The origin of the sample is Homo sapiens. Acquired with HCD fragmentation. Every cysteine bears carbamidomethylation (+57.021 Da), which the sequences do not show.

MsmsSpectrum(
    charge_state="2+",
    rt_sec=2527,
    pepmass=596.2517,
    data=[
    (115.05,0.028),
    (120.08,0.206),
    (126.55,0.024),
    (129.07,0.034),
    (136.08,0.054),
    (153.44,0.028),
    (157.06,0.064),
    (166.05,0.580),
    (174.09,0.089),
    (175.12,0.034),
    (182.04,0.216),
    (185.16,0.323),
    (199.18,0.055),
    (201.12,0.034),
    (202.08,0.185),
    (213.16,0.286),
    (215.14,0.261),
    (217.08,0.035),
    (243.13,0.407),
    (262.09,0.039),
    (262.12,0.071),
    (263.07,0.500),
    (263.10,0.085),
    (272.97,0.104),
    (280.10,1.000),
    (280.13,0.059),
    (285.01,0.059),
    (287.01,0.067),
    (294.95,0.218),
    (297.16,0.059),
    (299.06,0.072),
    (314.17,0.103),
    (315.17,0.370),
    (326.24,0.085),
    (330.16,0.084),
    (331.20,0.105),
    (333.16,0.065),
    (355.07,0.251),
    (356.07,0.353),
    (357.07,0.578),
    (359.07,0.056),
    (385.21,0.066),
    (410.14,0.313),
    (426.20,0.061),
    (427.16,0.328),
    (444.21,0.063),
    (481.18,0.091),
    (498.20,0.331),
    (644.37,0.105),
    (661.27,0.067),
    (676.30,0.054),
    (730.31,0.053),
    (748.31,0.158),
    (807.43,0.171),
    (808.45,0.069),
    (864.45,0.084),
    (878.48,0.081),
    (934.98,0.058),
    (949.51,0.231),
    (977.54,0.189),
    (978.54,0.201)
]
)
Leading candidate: NSLESYAFNM[Oxidation], near certain, 99%
Modifications: oxidation on M10; Chemical formula: C51H74N12O19S; Monoisotopic mass: 1190.4914 Da; Precursor error: -2.1 ppm; Share of listed intensity explained: 52%; Bonds covered: 8 of 9; From protein: Heat shock cognate 71 kDa protein (HSPA8, P11142); Protein positions: 540-549; Measured neutral mass: 1190.489 Da
Fragment matches: 120.08 immonium F | 136.08 immonium Y | 166.05 y1 | 174.09 a2 | 201.12 SL internal | 202.08 b2 | 215.14 LE-CO internal | 217.08 ES internal | 243.13 LE internal | 262.09 y2-H2O | 262.12 FN internal | 263.07 y2-NH3 | 280.10 y2 | 297.16 b3-H2O | 315.17 b3 | 333.16 AFN internal | 410.14 y3-NH3 | 426.20 b4-H2O | 427.16 y3 | 444.21 b4 | 481.18 y4-NH3 | 498.20 y4 | 661.27 y5 | 676.30 b6-H2O